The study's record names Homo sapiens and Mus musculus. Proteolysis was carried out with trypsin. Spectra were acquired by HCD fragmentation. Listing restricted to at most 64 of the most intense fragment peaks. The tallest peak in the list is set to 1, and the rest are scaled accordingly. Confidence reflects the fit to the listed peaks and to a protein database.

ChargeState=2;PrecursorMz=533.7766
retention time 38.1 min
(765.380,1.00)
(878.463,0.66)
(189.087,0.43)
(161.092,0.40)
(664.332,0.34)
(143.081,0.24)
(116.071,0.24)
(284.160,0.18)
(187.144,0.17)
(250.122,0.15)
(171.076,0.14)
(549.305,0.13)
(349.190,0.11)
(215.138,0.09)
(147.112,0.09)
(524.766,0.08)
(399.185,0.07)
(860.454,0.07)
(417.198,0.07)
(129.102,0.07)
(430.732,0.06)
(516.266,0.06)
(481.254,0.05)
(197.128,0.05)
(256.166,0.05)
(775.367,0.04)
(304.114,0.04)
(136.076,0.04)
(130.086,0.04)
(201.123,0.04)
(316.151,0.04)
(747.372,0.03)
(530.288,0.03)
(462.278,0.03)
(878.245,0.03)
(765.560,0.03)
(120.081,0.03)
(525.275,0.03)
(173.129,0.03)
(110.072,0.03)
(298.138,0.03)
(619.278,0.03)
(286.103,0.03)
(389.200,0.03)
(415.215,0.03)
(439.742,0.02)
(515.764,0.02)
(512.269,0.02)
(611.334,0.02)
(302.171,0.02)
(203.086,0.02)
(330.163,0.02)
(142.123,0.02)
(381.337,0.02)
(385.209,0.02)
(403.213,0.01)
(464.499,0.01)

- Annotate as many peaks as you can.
  147.112 -> y1 +K | 250.122 -> y2 +C | 349.190 -> y3 +V | 462.278 -> y4 +L | 549.305 -> y5 +S | 664.332 -> y6 +D | 765.380 -> y7 +T | 878.463 -> y8 +L | 189.087 -> b2 +ST | 302.171 -> b3 +L | 403.213 -> b4 +T | 129.102 -> y1-H2O | 130.086 -> y1-NH3 | 747.372 -> y7-H2O | 860.454 -> y8-H2O | 430.732 -> y8-H2O++ | 481.254 -> y9-H2O++ | 171.076 -> b2-H2O | 284.160 -> b3-H2O | 385.209 -> b4-H2O | 161.092 -> a2 | 524.766 -> precursor-H2O++ | 173.129 -> int. SL-CO | 187.144 -> int. TL-CO | 197.128 -> int. TL-H2O | 201.123 -> int. SL | 203.086 -> int. VC | 215.138 -> int. TL | 286.103 -> int. TDS-H2O | 298.138 -> int. DSL-H2O | 304.114 -> int. TDS | 316.151 -> int. DSL | 330.163 -> int. LTD | 415.215 -> int. DSLV | 417.198 -> int. LTDS

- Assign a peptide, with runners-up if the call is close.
  STLTDSLVCK - almost certain

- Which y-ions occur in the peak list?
  y1, y2, y3, y4, y5, y6, y7 and y8.

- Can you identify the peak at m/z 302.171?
  The peak at m/z 302.171 comes from b3, that is, the first 3 residues (STL), charge 1+.

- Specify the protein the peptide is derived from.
  Elongation factor 2 (EEF2, P13639, Homo sapiens), residues 33 to 42; it is shared, with other genes numbering 1.

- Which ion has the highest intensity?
  The peak at m/z 765.380 belongs to y7, i.e. the last 7 residues (TDSLVCK), charge 1+.